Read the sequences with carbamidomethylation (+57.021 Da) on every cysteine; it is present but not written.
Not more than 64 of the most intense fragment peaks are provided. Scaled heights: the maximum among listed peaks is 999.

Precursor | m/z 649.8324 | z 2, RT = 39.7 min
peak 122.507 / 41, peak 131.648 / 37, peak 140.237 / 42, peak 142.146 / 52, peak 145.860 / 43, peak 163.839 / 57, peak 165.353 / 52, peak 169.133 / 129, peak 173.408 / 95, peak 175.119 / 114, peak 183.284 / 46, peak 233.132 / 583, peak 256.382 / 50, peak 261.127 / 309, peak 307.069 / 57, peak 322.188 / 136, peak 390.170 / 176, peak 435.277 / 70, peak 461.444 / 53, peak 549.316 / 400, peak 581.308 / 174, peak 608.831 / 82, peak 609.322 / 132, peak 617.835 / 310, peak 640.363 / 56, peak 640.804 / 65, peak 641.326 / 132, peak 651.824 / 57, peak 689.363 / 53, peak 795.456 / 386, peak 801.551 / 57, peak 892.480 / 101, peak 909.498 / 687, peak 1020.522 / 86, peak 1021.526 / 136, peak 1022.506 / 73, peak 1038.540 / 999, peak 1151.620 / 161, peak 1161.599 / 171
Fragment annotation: 175.119: y1, 322.188: y2, 435.277: y3, 549.316: y4, 795.456: y6, 909.498: y7, 1038.540: y8, 1151.620: y9, 261.127: b2, 390.170: b3, 892.480: y7-NH3, 1021.526: y8-NH3, 233.132: a2, 617.835: parent-CH4SO(2+), 641.326: parent-NH3(2+)
Candidate sequences: {"M[+15.9949]LQ[+0.9840]NFVNIFR": 0.99}
Modified residues: oxidation on M1 and deamidation on Q3
Precursor mass error: +1.0 ppm
Bond coverage: 8 of 9
Organism: Ferrimicrobium acidiphilum
Order not fixed by the main ion series: F5-V6

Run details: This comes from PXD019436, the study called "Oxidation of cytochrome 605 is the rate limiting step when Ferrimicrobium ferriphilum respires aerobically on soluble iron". Sample: Ferrimicrobium acidiphilum DSM 19497. The sample: strain: DSM 19497; material: cells. Digestion protease: trypsin. These are HCD spectra acquired on Orbitrap Fusion.